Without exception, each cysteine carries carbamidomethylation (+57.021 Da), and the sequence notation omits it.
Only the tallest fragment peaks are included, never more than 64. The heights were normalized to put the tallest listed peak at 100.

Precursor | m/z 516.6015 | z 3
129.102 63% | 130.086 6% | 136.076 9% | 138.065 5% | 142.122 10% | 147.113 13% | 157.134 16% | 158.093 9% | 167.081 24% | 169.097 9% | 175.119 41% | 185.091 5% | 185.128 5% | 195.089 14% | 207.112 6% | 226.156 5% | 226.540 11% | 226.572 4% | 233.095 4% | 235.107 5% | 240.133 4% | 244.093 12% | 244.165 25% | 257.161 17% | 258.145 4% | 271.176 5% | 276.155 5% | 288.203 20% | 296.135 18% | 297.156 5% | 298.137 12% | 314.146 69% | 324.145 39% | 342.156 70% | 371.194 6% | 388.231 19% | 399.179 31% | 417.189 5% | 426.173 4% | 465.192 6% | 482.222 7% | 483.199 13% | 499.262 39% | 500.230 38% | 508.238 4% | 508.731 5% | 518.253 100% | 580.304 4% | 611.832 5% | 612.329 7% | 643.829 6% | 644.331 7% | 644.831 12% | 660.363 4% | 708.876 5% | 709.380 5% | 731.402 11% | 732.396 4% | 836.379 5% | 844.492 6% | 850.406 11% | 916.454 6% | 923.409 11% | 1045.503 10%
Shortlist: {"MKEYRPQEIEPK": "strong, 90%"}
Mods: none | Formula: C68H110N18O21S | Precursor error: +0.8 ppm | Bond coverage: 5 of 11 | Source protein: Leucine--tRNA ligase (leuS, H9U9L7) | Protein positions: 1-12 | Species: Fervidobacterium pennivorans
Matched peaks:
m/z 129.102: y1-H2O
m/z 130.086: y1-NH3
m/z 136.076: immonium Y
m/z 147.113: y1
m/z 226.156: y2-H2O
m/z 244.165: y2
m/z 580.304: y9 2+
m/z 644.831: y10 2+
m/z 708.876: y11 2+
m/z 709.380: y11 2+ 13C

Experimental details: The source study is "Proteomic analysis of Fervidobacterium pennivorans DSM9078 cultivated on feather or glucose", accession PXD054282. Organism: Fervidobacterium pennivorans DSM 9078. Sample details: strain: DSM 9078; genome: CP003260. Protease for the digest: trypsin. The data come from Orbitrap Exploris 480.